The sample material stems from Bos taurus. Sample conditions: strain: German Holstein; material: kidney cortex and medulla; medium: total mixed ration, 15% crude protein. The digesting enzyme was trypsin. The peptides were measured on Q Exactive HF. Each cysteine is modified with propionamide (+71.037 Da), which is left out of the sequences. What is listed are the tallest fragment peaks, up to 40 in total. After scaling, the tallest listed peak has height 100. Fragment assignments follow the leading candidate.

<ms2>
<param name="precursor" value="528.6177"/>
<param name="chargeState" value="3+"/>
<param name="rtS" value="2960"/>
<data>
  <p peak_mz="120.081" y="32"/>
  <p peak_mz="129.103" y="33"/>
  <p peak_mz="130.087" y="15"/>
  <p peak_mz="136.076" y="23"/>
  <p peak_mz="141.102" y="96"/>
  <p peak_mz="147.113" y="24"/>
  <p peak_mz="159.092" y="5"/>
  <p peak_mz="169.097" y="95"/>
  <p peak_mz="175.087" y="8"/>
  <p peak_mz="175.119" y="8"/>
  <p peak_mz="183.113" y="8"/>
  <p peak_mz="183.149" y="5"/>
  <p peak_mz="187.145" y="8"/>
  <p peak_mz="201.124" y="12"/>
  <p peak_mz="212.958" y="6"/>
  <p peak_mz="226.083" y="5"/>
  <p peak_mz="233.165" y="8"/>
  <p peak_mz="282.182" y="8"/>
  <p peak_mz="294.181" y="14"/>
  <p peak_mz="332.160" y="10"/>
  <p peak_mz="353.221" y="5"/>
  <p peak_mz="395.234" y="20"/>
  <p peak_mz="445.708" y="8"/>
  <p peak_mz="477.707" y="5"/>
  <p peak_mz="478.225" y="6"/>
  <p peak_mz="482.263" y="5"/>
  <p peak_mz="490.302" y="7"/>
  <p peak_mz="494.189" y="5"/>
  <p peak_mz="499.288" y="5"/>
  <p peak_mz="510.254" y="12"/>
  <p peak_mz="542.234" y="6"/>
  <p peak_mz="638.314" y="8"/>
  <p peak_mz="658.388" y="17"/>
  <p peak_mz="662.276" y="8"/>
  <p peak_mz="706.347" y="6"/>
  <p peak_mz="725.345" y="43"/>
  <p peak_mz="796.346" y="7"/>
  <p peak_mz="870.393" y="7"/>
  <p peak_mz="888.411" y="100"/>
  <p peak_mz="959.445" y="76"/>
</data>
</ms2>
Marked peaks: {"y1": 175.119, "y4": 490.302, "y6": 658.388, "a2": 201.124}
Best hit: EVNEVIQNPATITR
How sure: 0.60
Measured neutral mass: 1582.831 Da